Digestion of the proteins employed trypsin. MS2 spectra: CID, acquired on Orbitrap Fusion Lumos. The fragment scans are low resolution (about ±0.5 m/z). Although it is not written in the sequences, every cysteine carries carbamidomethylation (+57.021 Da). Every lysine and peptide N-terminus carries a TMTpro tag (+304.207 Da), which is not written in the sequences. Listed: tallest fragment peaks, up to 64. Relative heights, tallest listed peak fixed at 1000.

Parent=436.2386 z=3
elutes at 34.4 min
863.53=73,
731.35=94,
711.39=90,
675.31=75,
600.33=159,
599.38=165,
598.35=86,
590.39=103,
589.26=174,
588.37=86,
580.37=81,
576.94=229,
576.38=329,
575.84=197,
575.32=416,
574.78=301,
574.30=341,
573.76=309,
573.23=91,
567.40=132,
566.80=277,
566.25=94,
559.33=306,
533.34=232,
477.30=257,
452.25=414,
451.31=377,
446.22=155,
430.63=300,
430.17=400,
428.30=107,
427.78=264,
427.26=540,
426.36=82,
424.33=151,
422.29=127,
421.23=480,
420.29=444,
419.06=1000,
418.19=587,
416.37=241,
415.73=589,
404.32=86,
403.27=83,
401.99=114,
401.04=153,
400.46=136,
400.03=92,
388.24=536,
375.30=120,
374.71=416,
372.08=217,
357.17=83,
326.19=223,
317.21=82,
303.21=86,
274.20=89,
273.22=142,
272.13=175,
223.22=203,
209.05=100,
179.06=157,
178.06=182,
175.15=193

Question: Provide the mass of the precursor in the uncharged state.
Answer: Neutral mass: 1305.694 Da; formula: (m/z − 1.00728) × 3.

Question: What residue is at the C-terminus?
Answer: Arginine [R].

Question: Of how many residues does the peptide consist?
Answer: Residues: 9.

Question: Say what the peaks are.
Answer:
m/z 175.15: y1
m/z 446.22: y4
m/z 559.33: y5
m/z 415.73: y7^2
m/z 477.30: b2
m/z 317.21: b3^2
m/z 374.71: b4^2
m/z 566.80: b8^2
m/z 430.63: p-H2O^3

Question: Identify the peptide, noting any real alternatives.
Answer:
1) GDRDLPSSR - strong, 95%

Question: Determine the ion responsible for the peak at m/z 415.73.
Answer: The ion y7^2 gives the peak at m/z 415.73; it corresponds to the last 7 residues (RDLPSSR), charge 2+.

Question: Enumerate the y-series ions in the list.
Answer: y1, y4, y5 and y7.